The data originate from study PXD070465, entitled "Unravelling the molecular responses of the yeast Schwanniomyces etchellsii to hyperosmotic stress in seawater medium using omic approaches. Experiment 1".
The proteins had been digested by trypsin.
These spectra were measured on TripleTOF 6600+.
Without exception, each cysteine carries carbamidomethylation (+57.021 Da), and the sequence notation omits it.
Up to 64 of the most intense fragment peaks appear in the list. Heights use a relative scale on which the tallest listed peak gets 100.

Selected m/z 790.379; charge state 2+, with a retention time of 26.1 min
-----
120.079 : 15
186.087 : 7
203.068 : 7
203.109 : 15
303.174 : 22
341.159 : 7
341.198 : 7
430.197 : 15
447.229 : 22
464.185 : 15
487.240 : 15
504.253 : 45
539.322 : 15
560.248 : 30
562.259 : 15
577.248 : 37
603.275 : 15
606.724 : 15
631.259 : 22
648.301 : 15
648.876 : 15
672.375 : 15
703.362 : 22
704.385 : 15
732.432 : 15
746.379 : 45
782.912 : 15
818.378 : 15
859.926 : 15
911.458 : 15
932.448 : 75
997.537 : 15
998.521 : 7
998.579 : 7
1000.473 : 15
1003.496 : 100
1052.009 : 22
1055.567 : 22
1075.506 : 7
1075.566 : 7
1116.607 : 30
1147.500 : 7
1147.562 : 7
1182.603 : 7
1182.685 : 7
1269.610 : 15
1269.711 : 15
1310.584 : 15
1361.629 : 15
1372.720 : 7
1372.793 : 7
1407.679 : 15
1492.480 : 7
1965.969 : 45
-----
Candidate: FDSNLAWEIGNSAR (confidence 90%)
PTMs: none; Formula: C69H102N20O23; Monoisotopic mass: 1578.7427 Da; Cleavages seen: 6 of 13; Neutral mass: 1578.743 Da
Annotated peaks:
1003.496 y9
932.448 y8
504.253 y5
746.379 y7
447.229 y4
120.079 Imm-F
430.197 y4-NH3
464.185 b4
648.301 b6